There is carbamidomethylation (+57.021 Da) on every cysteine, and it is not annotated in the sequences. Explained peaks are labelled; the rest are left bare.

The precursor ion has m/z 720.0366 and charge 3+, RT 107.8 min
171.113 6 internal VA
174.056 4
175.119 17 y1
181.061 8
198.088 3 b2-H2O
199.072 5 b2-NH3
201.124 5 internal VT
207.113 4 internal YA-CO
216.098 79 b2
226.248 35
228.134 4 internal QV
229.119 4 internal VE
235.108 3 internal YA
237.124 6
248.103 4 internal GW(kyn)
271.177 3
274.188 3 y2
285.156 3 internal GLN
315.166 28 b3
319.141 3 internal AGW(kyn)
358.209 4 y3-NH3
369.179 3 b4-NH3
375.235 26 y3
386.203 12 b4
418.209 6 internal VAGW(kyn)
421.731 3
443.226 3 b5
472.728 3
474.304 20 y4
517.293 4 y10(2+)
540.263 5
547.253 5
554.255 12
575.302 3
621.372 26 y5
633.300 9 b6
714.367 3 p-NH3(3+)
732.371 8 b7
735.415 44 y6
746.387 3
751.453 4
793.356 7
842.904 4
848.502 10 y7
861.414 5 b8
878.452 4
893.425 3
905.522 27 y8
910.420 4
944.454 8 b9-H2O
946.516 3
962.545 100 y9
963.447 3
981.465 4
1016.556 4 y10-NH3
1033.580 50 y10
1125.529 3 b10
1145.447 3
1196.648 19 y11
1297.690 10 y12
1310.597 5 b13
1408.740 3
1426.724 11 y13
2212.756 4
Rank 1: SQVAGW(kyn)VETYAGGLNFVTVR (90%)
Modifications: oxidation to kynurenine on W6; Formula: C97H148N26O30; Error: +1.2 ppm; Share of listed intensity explained: 81%; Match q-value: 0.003; Neutral mass: 2157.088 Da; Stretches of unproven order: S1-Q2

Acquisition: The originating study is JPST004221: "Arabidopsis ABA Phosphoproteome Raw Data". The sample was taken from Arabidopsis thaliana. Sample conditions: strain: Col-0; genotype: wild type; material: shoot; treatment: abscisic acid (ABA); dose: 50 µM; time: 90 min; extract: phosphopeptide enrichment (HAMMOC). Digestion was done with trypsin. Fragmentation was carried out by HCD, with Q Exactive as the instrument.